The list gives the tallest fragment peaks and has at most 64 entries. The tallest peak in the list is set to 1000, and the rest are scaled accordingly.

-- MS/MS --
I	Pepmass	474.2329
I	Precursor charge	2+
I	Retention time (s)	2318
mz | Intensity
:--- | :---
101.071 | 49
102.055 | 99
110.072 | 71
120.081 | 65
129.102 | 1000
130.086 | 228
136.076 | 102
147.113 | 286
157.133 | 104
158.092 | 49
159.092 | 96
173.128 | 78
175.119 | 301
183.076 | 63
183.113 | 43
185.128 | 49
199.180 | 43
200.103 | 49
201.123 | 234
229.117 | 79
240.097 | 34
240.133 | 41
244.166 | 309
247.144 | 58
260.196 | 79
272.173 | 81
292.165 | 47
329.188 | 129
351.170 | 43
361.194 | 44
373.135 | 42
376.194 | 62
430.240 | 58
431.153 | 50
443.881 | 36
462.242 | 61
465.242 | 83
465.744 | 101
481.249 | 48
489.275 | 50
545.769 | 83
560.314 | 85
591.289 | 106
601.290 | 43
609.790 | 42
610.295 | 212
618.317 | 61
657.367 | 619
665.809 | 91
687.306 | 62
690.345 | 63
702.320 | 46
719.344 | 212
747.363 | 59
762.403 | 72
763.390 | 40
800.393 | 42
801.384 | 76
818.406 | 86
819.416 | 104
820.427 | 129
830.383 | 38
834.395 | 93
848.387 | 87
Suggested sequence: VEQETWR
Posterior probability: 99%
Chemical formula: C41H62N12O14; Monoisotopic mass: 946.4508 Da; Error: +0.4 ppm; Matched intensity: 24%; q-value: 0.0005; Neutral mass: 946.451 Da
Assignments:
mz,ion
101.071,imm(Q)
102.055,imm(E)
158.092,y1-NH3
159.092,imm(W)
175.119,y1
201.123,a2
229.117,b2
329.188,a3
351.170,y5-H2O 2+
361.194,y2
462.242,y3
591.289,y4
702.320,y5-NH3
719.344,y5
830.383,y6-H2O
848.387,y6
Probably mixed in: LSEELSGGR [z=2] - y4 376.194, y5 489.275, y6 618.317, y7 747.363, y8 834.395

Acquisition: Species: Homo sapiens. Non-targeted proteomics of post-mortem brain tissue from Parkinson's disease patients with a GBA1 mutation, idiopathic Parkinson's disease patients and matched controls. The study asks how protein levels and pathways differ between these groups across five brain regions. Conditions of this sample: material: brain tissue; clinical group: idiopathic Parkinson's disease. Proteins were digested with trypsin. Mass spectrometer: Q Exactive HF. Fragmentation method: HCD.